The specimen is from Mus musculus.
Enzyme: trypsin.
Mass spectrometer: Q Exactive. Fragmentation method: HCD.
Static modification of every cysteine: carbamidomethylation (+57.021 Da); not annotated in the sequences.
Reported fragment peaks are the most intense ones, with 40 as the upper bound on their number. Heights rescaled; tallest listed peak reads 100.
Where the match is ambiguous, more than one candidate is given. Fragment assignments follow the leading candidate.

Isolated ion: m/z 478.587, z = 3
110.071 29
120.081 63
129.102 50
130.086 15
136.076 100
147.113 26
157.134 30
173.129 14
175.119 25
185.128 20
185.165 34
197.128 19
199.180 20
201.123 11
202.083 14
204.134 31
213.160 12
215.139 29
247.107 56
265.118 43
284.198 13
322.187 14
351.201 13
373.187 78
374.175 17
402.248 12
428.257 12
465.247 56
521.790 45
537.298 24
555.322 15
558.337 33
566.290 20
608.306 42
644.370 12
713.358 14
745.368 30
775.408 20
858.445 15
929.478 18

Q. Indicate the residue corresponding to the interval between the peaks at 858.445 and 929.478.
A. With a residue mass of 71.037, alanine (A) matches the gap of 71.033.

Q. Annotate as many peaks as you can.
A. 147.113 y1, 204.134 y2, 608.306 y6, 745.368 y7, 373.187 y7^2+, 858.445 y8, 929.478 y9, 465.247 y9^2+, 521.790 y10^2+, 129.102 y1-18, 130.086 y1-17, 374.175 b3-18, 265.118 a2, 157.134 int. IA-28, 185.128 int. IA, 185.165 int. VI-28, 213.160 int. VI, 284.198 int. VIA, 322.187 int. ALH, 110.071 Imm-H, 136.076 Imm-Y

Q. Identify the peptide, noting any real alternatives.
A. EYVIALHMTTAGK
Match confidence: 0.99
Next best: nothing close

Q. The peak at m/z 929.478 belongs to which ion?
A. m/z: 929.478 | Ion: y9 | Description: the last 9 residues (ALHMTTAGK), charge 1+

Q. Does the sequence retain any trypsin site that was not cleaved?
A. No site was missed.

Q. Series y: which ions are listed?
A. y1, y2, y6, y7, y8, y9 and y10.